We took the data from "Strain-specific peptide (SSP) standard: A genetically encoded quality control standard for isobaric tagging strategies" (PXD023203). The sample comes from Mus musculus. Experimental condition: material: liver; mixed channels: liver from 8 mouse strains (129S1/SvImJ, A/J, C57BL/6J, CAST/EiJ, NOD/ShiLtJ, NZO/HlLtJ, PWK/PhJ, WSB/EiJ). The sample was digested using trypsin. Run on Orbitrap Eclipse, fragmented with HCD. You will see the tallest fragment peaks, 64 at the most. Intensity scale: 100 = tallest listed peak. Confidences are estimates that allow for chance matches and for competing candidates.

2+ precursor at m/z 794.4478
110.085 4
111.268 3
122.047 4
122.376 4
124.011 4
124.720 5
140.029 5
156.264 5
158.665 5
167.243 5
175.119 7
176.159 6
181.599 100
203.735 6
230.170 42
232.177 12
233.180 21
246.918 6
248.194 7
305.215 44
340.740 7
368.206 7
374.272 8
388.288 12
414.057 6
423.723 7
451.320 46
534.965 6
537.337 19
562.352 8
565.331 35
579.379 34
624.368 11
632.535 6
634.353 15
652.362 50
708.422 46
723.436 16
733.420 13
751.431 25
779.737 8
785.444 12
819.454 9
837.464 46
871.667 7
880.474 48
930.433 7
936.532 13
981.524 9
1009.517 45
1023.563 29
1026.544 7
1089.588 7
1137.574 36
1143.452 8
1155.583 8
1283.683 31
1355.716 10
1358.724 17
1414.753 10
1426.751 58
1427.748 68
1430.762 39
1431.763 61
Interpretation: (+304.21)-PYSVEEQK(+304.21) (confidence 99%)
Modified residues: a TMTpro tag on the N-terminus and a TMTpro tag on K8
Molecular formula: C59[13C]14H116N12[15N]4O22
Calculated mass: 1586.8801 Da
Mass error: +0.6 ppm
Intensity explained: 49%
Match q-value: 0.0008
Source protein: Sodium/potassium-transporting ATPase subunit beta-3 (Atp1b3, P97370)
Species: Mus musculus
Order not shown by the fragments: P1-Y2
Explained peaks: 451.320 (y1) | 579.379 (y2) | 708.422 (y3) | 837.464 (y4) | 936.532 (y5) | 1023.563 (y6) | 565.331 (b2) | 652.362 (b3) | 751.431 (b4) | 880.474 (b5) | 1009.517 (b6) | 1137.574 (b7) | 562.352 (y2-17) | 819.454 (y4-18) | 634.353 (b3-18) | 733.420 (b4-18) | 374.272 (a1) | 537.337 (a2) | 624.368 (a3) | 723.436 (a4) | 981.524 (a6) | 785.444 (parent-18^2) | 305.215 (intact tag)